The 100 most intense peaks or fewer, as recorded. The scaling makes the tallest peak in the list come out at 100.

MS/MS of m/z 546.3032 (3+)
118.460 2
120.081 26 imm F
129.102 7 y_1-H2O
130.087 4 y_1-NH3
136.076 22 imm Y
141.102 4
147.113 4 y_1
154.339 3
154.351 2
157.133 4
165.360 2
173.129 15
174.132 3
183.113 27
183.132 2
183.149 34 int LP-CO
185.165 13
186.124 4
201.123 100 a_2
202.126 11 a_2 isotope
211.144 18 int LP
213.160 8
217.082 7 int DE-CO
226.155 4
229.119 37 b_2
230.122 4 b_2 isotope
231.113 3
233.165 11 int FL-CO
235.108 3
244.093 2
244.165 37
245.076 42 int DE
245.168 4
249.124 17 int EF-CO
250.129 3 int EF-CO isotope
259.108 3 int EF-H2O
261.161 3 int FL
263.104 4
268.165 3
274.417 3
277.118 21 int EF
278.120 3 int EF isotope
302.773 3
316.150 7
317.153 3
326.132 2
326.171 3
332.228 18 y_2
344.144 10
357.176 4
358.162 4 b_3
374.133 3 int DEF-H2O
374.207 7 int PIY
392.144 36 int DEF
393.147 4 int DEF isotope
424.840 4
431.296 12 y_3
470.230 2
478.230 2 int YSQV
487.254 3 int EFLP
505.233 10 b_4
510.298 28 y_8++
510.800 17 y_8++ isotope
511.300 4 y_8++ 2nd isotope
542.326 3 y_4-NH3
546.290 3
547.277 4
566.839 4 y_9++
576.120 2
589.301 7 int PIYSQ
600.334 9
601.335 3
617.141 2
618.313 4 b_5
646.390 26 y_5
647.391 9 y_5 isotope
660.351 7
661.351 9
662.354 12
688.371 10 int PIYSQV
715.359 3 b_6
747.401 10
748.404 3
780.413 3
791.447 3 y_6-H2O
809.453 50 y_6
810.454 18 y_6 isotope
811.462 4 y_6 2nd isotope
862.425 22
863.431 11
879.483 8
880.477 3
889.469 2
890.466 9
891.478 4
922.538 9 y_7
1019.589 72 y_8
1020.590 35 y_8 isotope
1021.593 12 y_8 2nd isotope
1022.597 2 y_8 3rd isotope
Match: LDEFLPIYSQVK[Carbamidomethyl]K, 0.90
Formula: C77H121N17O22 | Calculated mass: 1635.8872 Da | Precursor error: +0.3 ppm | Matched intensity: 71% | Cleavages seen: 10 of 12 | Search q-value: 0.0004 | Neutral mass: 1635.888 Da | Stretches of unproven order: L1-D2, S9-Q10

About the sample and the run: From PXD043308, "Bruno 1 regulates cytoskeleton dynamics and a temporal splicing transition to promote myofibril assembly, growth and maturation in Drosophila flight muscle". The sample under study is from Drosophila melanogaster. Conditions of this sample: material: flight muscle. The digestion used trypsin. Recorded with HCD fragmentation (instrument: Q Exactive HF).